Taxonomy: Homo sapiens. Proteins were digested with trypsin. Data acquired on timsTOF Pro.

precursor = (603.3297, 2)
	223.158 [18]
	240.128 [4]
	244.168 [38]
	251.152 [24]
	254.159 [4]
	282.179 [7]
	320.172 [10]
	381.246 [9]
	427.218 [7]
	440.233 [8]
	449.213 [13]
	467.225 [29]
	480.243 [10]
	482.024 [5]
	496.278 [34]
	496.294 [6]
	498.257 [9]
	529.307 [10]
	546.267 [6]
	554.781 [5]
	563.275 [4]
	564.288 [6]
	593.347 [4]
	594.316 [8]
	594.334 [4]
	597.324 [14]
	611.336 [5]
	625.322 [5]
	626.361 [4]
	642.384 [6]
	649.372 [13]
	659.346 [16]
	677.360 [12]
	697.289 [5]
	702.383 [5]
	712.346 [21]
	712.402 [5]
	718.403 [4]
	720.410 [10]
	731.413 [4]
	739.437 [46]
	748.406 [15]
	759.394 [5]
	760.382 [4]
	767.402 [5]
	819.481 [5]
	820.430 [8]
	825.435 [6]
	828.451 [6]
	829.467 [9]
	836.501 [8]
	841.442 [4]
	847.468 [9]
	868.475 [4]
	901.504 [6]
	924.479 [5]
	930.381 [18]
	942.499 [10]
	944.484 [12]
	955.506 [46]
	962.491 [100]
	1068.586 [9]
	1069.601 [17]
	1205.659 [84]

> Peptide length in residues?
11 residues.

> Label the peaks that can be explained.
y2: 244.168
y5: 529.307
y6: 642.384
y7: 739.437
y8: 868.475
y9: 955.506
y10: 1068.586
b2: 251.152
b4: 467.225
b5: 564.288
b6: 677.360
b7: 748.406
b8: 847.468
b9: 962.491
b3-H2O: 320.172
b4-H2O: 449.213
b5-H2O: 546.267
b6-H2O: 659.346
b8-H2O: 829.467
b9-H2O: 944.484
a2: 223.158
a6: 649.372
a7: 720.410
p-H2O++: 594.316
p: 1205.659
internal LSEP: 427.218
internal PIAVD: 496.278

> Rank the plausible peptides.
HLSEPIAVDPK [firm, 99%]

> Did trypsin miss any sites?
None were missed.